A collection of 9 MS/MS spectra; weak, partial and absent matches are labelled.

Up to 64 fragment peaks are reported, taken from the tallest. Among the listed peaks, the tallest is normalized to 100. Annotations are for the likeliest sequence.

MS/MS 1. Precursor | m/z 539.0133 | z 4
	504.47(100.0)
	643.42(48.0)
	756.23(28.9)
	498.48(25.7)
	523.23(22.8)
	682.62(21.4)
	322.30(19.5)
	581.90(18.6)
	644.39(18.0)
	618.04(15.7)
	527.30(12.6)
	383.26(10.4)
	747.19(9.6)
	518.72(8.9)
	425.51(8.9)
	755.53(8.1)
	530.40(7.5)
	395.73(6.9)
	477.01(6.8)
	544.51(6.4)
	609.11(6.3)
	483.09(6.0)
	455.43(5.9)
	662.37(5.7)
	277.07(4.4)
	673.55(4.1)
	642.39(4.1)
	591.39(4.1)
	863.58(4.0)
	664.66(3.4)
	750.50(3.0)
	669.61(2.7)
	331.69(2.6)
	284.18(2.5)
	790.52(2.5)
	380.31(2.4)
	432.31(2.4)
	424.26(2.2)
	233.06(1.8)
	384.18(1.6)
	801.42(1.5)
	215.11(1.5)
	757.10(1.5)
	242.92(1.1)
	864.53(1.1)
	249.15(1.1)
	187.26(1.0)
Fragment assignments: {"y(2)": 284.18, "y(5)++": 322.30, "b(5)++": 331.69, "b(6)++": 380.31, "y(3)": 383.26, "y(3) iso1": 384.18, "y(6)++": 395.73, "b(12)+++": 504.47, "b(4)-NH3": 530.40, "b(9)++": 544.51, "b(10)++": 618.04, "y(5)": 643.42, "b(5)": 662.37, "b(11)++": 682.62, "b(12)++": 756.23, "y(6)": 790.52}
Shortlist:
1. EK[+8.0142]DR[+10.0083]DPEAQFEM[+15.9949]PYVVR[+10.0083] [99%]
Species: Homo sapiens

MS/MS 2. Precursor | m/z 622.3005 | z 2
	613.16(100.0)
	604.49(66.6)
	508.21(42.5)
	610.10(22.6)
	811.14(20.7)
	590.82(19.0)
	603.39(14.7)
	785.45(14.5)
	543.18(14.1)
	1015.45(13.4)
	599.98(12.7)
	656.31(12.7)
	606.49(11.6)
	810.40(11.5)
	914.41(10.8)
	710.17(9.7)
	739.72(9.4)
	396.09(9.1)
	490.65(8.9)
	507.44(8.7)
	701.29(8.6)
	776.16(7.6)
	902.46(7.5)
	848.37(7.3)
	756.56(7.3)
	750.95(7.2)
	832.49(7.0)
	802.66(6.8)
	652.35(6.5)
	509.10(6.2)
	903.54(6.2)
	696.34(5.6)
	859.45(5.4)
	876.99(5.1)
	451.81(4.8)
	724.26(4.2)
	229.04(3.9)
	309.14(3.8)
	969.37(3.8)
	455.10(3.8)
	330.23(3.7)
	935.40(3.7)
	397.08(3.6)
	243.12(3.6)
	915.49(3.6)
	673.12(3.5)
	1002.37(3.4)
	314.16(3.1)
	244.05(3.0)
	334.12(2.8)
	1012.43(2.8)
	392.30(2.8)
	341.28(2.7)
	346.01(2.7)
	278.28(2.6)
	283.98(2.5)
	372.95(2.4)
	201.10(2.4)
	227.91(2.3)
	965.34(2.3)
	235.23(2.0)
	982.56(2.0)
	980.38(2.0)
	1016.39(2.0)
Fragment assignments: {"a(2)": 201.10, "b(2)": 229.04, "y(3)": 309.14, "b(3)": 330.23, "y(4)": 396.09, "y(9)++": 508.21, "y(5)": 543.18, "prec-H2O++": 613.16, "y(6)": 656.31, "b(6)": 701.29, "y(7)": 785.45, "b(7)": 848.37, "y(8)": 914.41, "y(8) iso1": 915.49, "b(8)": 935.40, "y(9)": 1015.45, "y(9) iso1": 1016.39}
Shortlist:
1. DITEEIM[+15.9949]SGAR[+6.0201] [99%]
Species: Homo sapiens

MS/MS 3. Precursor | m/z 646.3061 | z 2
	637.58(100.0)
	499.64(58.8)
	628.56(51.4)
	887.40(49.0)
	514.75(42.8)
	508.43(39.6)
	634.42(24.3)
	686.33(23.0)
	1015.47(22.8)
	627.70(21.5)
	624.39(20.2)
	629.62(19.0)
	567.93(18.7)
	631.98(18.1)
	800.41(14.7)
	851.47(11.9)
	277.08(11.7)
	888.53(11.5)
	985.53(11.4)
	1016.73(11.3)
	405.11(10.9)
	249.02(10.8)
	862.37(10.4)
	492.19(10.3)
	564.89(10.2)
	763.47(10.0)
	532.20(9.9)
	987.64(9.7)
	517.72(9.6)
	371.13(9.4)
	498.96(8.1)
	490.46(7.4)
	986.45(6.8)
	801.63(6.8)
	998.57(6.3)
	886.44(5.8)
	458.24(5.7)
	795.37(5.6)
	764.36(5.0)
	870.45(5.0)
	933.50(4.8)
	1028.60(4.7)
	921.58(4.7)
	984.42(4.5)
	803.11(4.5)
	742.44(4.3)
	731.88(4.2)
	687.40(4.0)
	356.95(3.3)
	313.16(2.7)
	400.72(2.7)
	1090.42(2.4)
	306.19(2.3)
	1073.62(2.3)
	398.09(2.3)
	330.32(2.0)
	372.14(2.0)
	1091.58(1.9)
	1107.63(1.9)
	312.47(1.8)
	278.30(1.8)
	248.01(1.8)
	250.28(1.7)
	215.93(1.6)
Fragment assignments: {"a(2)": 249.02, "b(2)": 277.08, "y(2)": 371.13, "y(2) iso1": 372.14, "y(6)++": 400.72, "b(3)": 405.11, "b(4)": 492.19, "y(8)++": 508.43, "y(9)++": 564.89, "prec-H2O++": 637.58, "y(5)": 686.33, "y(5) iso1": 687.40, "y(6)": 800.41, "y(7)-NH3": 870.45, "y(7)": 887.40, "y(7) iso1": 888.53, "y(8)-NH3": 998.57, "y(8)": 1015.47, "b(9)-NH3": 1090.42, "b(9)-NH3 iso1": 1091.58}
Shortlist:
1. YLQSNSNNWR[+10.0083] [99%]
Species: Homo sapiens

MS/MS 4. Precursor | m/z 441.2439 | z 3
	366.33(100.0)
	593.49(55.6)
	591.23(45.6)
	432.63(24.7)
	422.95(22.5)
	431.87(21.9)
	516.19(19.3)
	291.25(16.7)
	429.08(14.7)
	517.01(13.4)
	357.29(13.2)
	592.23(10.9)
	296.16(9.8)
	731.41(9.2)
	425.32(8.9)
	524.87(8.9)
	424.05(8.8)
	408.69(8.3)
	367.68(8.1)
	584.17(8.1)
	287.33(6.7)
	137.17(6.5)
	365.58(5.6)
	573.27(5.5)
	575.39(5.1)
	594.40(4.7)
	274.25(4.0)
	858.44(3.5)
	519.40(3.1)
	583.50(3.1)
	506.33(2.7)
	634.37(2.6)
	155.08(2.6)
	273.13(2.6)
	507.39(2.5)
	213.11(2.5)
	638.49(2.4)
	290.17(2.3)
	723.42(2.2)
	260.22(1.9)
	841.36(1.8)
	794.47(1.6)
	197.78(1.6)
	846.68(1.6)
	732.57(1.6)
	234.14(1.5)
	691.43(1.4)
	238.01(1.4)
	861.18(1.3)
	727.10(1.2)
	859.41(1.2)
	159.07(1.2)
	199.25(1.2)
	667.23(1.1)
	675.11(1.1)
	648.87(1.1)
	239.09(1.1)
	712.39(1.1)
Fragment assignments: {"y(1)": 155.08, "y(2)-H2O": 273.13, "b(5)-H2O++": 287.33, "y(2)": 291.25, "b(5)++": 296.16, "b(3)-H2O or y(6)-H2O++": 357.29, "y(6)++": 366.33, "y(4)": 519.40, "y(9)++": 524.87, "b(5)-H2O": 573.27, "b(10)-H2O++": 575.39, "b(10)++ or y(10)-H2O++": 584.17, "b(5)": 591.23, "b(5) iso1": 592.23, "y(10)++": 593.49, "y(5)": 634.37, "y(6)": 731.41, "y(6) iso1": 732.57}
Shortlist:
1. K[+8.0142]HTTDPDIDK[+8.0142]K[+8.0142] [99%]
Species: Homo sapiens

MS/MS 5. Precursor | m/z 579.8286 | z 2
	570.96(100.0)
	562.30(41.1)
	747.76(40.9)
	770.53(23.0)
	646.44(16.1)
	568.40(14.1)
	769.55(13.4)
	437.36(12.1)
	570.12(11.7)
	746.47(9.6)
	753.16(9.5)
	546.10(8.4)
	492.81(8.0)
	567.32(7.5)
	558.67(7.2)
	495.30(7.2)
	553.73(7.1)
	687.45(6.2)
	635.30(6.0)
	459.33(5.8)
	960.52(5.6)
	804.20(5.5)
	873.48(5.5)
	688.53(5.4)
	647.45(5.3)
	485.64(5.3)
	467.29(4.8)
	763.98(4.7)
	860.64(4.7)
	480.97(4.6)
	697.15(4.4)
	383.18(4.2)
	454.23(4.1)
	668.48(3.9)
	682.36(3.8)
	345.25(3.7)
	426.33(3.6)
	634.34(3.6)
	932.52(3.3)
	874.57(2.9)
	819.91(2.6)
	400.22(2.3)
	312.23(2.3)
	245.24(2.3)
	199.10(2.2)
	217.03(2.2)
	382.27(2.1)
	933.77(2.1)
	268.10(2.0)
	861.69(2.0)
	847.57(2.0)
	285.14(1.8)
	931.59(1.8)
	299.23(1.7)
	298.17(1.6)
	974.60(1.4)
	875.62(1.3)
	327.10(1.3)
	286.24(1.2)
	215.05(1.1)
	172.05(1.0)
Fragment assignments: {"y(2)": 298.17, "b(4)-H2O": 382.27, "b(4)-NH3": 383.18, "b(4)": 400.22, "y(3)": 426.33, "b(5)-H2O": 495.30, "prec-H2O++": 570.96, "y(5)": 646.44, "y(5) iso1": 647.45, "b(9)": 974.60}
Shortlist:
1. IGQTIGYQIR[+10.0083] [99%]
Species: Homo sapiens

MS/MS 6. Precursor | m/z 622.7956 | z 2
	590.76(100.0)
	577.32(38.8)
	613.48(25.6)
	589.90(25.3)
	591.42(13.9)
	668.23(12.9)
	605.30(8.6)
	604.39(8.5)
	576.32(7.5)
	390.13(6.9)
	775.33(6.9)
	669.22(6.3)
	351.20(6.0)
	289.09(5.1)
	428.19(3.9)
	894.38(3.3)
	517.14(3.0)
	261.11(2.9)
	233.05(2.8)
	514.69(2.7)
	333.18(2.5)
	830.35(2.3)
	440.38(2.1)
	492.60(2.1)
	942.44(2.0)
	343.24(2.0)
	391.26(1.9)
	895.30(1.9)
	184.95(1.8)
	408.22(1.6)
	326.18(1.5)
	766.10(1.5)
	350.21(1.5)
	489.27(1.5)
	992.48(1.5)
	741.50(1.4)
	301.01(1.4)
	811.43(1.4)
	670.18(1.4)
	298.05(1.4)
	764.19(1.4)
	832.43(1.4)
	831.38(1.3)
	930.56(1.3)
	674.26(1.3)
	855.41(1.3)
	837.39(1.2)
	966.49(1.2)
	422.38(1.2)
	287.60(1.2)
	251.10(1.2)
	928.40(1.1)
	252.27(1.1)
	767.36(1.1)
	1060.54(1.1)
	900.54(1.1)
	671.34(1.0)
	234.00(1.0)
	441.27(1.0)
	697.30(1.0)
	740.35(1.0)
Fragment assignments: {"a(2)": 233.05, "b(2)": 261.11, "y(4)++": 289.09, "y(2)-H2O": 333.18, "y(2)": 351.20, "b(3)": 390.13, "b(3) iso1": 391.26, "y(6)++": 428.19, "y(4)": 577.32, "prec-H2O++": 613.48, "b(5)": 668.23, "b(5) iso1": 669.22, "b(7)": 894.38, "b(7) iso1": 895.30}
Shortlist:
1. M[+15.9949]IEYDPER[+10.0083]R[+10.0083] [98%]
Species: Homo sapiens

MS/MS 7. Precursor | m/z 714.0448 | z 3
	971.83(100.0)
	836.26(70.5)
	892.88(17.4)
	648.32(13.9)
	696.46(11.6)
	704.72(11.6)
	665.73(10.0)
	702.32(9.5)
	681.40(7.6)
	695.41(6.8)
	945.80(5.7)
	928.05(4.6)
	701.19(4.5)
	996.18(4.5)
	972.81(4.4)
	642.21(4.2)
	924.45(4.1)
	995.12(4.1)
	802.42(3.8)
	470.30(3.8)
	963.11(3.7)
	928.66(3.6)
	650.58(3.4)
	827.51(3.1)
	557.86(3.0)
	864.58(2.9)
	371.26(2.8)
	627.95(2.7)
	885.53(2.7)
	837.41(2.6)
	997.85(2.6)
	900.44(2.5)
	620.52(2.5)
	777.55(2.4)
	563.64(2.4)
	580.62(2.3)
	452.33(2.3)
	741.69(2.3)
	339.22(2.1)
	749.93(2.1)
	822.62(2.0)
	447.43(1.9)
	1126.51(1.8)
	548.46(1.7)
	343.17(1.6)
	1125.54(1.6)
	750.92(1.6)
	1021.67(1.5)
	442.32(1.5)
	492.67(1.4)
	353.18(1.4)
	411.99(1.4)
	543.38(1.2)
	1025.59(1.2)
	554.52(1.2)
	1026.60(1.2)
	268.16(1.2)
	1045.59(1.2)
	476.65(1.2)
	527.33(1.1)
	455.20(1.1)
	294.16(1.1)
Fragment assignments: {"b(4)-H2O": 339.22, "b(5)-H2O": 452.33, "b(5)": 470.30, "b(8)": 681.40, "y(6)": 702.32, "y(16)++": 836.26, "y(17)++": 892.88, "y(18)++": 928.05}
Shortlist:
1. DGLALGPGPFVTALEYATDTK[+4.0251] [65%]
2. something else [35%]

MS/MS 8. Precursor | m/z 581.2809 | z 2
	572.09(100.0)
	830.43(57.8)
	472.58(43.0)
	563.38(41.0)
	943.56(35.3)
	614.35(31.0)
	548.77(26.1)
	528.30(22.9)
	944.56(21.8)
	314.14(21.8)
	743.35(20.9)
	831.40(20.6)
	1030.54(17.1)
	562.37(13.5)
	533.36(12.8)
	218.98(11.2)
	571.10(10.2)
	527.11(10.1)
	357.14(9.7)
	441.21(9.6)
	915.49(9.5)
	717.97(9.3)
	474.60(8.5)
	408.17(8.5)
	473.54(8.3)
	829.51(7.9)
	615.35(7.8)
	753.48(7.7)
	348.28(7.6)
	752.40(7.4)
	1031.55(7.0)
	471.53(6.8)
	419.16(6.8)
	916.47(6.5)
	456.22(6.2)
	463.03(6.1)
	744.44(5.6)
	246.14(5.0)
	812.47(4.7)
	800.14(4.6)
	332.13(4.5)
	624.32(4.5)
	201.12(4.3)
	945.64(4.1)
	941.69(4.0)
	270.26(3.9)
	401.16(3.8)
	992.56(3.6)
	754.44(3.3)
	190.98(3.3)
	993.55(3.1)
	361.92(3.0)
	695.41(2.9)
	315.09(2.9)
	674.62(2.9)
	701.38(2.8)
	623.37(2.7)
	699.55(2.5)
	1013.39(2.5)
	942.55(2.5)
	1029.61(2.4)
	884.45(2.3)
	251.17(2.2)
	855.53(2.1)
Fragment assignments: {"b(2)-H2O": 201.12, "b(2)": 218.98, "y(2)": 270.26, "b(3)-H2O": 314.14, "b(3)": 332.13, "y(3)": 357.14, "b(4)-H2O": 401.16, "b(4)": 419.16, "y(4)": 456.22, "y(9)++": 472.58, "prec-H2O++": 572.09, "y(6)": 614.35, "y(6) iso1": 615.35, "y(7)": 743.35, "y(7) iso1": 744.44, "y(8)-H2O": 812.47, "y(8)": 830.43, "y(8) iso1": 831.40, "y(9)": 943.56, "y(9) iso1": 944.56, "y(10)": 1030.54, "y(10) iso1": 1031.55}
Shortlist:
1. MSISEGTVSDK[+8.0142] [99%]
Species: Homo sapiens

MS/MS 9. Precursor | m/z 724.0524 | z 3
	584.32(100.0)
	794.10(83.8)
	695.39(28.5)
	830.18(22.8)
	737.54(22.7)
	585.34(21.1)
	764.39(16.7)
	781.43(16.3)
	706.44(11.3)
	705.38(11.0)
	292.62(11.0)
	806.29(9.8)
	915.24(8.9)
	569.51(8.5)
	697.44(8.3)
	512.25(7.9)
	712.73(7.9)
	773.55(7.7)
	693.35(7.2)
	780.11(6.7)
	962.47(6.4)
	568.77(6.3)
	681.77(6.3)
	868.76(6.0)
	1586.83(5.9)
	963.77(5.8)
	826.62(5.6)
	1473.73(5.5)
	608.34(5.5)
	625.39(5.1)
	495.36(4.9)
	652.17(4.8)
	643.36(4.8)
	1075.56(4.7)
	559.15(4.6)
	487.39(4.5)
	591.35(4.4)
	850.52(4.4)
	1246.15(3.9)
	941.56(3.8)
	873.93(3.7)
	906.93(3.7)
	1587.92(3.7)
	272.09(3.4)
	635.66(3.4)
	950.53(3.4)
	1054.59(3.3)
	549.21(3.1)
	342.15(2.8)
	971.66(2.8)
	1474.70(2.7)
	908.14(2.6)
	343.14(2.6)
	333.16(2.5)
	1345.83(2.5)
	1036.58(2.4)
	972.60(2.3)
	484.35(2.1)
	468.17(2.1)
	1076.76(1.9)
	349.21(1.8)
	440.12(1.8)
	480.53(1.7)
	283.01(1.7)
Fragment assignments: {"y(5)++": 292.62, "b(4)": 512.25, "y(5)": 584.32, "y(5) iso1": 585.34, "y(6)": 697.44, "b(13)++": 737.54, "b(14)++": 794.10, "y(15)++": 830.18, "b(13)": 1473.73, "b(13) iso1": 1474.70, "b(14)": 1586.83, "b(14) iso1": 1587.92}
Shortlist:
1. M[+15.9949]EK[+8.0142]VVSEIESGFLLANPFK[+8.0142] [35%]
2. something else [65%]

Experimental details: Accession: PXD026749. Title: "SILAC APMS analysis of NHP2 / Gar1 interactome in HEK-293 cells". Sample: Homo sapiens. Affinity purification coupled to triple SILAC quantification was used to map the interactomes of the box H/ACA RNP core proteins NHP2 and GAR1 in human cells, to identify assembly intermediates and associated factors. GFP-tagged baits were induced for 3 h in stable cell lines, and GFP-Trap immunoprecipitates from differently labelled control and bait cells were pooled and analysed together. Enzyme used for proteolysis: trypsin. The data come from LTQ Orbitrap Elite. Fragment masses are of low resolution, good to about 0.5 m/z.